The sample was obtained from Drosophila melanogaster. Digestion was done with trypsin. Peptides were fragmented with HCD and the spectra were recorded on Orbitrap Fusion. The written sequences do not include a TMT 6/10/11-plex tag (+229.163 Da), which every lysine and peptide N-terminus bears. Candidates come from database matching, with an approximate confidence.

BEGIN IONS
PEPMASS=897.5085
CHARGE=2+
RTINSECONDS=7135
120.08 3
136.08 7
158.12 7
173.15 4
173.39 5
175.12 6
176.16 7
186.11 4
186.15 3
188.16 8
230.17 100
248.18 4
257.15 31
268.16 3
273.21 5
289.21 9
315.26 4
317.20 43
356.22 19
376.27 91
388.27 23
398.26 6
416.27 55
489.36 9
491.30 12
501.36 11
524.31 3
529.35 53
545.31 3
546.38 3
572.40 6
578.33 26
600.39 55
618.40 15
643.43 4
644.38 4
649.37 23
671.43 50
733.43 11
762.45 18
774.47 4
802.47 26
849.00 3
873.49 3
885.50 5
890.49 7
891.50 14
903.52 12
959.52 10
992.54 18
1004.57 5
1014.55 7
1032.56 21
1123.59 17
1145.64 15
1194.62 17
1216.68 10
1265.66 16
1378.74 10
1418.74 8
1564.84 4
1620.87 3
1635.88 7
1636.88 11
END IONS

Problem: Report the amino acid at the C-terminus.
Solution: K, lysine.

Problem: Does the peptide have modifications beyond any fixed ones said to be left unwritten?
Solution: No, none to report.

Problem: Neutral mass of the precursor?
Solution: The neutral mass is 1793.002 Da, from (m/z − 1.00728) × 2.

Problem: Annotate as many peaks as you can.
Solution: 376.27 -> y1 +K, 491.30 -> y2 +D, 578.33 -> y3 +S, 649.37 -> y4 +A, 762.45 -> y5 +L, 891.50 -> y6 +E, 992.54 -> y7 +T, 1123.59 -> y8 +M, 1194.62 -> y9 +A, 1265.66 -> y10 +A, 1378.74 -> y11 +L, 317.20 -> b1 +S, 416.27 -> b2 +V, 529.35 -> b3 +L, 600.39 -> b4 +A, 671.43 -> b5 +A, 802.47 -> b6 +M, 903.52 -> b7 +T, 1032.56 -> b8 +E, 1145.64 -> b9 +L, 1216.68 -> b10 +A, 1418.74 -> b12 +SD, 873.49 -> y6-H2O, 398.26 -> b2-H2O, 885.50 -> b7-H2O, 1014.55 -> b8-H2O, 289.21 -> a1, 388.27 -> a2, 501.36 -> a3, 572.40 -> a4, 643.43 -> a5, 774.47 -> a6, 1004.57 -> a8, 230.17 -> whole tag

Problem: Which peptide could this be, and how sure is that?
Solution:
* SVLAAMTELASDK (confidence 99%)